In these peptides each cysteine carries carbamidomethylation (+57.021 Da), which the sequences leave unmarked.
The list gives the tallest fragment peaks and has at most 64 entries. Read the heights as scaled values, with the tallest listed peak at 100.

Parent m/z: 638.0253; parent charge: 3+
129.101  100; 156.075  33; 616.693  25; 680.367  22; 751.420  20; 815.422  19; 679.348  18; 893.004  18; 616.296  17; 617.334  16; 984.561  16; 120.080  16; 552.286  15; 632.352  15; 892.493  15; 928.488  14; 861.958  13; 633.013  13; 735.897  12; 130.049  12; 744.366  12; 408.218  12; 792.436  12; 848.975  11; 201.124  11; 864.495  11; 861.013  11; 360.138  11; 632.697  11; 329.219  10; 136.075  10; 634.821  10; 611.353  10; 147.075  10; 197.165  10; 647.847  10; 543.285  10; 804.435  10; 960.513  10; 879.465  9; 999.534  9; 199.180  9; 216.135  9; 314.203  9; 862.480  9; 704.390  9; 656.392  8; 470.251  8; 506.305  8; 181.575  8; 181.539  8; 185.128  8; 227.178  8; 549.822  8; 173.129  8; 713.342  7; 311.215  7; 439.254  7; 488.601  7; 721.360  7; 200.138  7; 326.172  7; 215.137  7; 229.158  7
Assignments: {"156.075": "y1", "216.135": "b2", "329.219": "b3", "360.138": "y3", "408.218": "y8++", "552.286": "y6-CH4SO", "616.296": "y6", "616.693": "parent-CH4SO+++", "632.352": "parent-NH3+++", "679.348": "y13++", "735.897": "y14++", "751.420": "y8-CH4SO", "792.436": "y15++", "815.422": "y8", "848.975": "y16++", "892.493": "y17++", "928.488": "y9", "984.561": "b9", "999.534": "y10"}
Leading candidate: KSILLTEQALAKAGKGM[Oxidation]H (near certain, 99%)
Formula: C83H146N24O25S
Calculated monoisotopic mass: 1911.0612 Da
Error: -3.7 ppm
Share of listed intensity explained: 35%
Bond coverage: 11 of 17
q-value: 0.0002
Protein: Extracellular glycoprotein lacritin (LACRT, Q9GZZ8)
Residues the ladder does not order: T6-Q8, A11-K12, A13-K15, G16-M17

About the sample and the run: Biological source: Homo sapiens. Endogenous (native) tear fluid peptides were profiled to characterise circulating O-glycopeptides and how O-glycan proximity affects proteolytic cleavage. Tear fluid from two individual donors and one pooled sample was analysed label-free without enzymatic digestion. Experimental condition: material: tear fluid; extract: endogenous peptides (10 kDa filtrate). No enzymatic digestion preceded the measurement of these peptides. The measurements used Orbitrap Eclipse as the mass spectrometer and HCD for fragmentation.